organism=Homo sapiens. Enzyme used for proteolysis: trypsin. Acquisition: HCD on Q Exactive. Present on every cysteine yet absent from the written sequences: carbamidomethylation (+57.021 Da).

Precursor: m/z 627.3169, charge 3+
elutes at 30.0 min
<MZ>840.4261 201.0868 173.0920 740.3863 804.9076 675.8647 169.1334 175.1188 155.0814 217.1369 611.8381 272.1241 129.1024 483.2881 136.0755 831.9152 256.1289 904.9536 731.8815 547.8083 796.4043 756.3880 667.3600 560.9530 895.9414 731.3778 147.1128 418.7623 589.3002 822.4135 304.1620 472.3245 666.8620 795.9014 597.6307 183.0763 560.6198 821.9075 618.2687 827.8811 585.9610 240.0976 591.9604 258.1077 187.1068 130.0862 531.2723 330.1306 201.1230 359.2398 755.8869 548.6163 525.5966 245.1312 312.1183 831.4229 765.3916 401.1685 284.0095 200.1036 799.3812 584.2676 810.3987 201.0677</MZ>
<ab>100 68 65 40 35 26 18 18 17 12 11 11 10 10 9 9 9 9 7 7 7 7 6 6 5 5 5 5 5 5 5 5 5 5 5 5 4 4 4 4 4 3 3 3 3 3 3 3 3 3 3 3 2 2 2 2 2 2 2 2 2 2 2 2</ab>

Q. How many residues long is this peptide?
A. Peptide length = 16 residues.

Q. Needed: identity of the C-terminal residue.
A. R, that is, arginine.

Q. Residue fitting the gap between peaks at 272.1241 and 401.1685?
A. The match is glutamate (E): gap 129.0444, residue mass 129.0426.

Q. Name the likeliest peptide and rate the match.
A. AEAEQ(+0.98)QQQ(+0.98)ERAHLLAR (prob. 90%); else AEAEQ(+0.98)QQ(+0.98)QERAHLLAR (prob. 5%)

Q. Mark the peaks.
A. 173.09: a2, 175.12: y1, 183.08: b2-H2O, 201.09: b2, 258.11: internal Q(+0.98)Q, 272.12: b3, 312.12: internal EAE-H2O, 330.13: internal EAE, 359.24: y3, 401.17: b4, 418.76: y7^2, 472.32: y4, 483.29: y8^2, 547.81: y9^2, 560.62: y14^3, 560.95: y14^3 M+1, 611.84: y10^2, 666.86: y11-H2O^2, 667.36: y11-H2O^2 M+1, 675.86: y11^2, 731.38: y12-H2O^2, 731.88: y12-H2O^2 M+1, 740.39: y12^2, 795.90: y13-H2O^2, 796.40: y13-H2O^2 M+1, 804.91: y13^2, 831.42: y14-H2O^2, 831.92: y14-NH3^2, 840.43: y14^2, 895.94: y15-H2O^2, 904.95: y15^2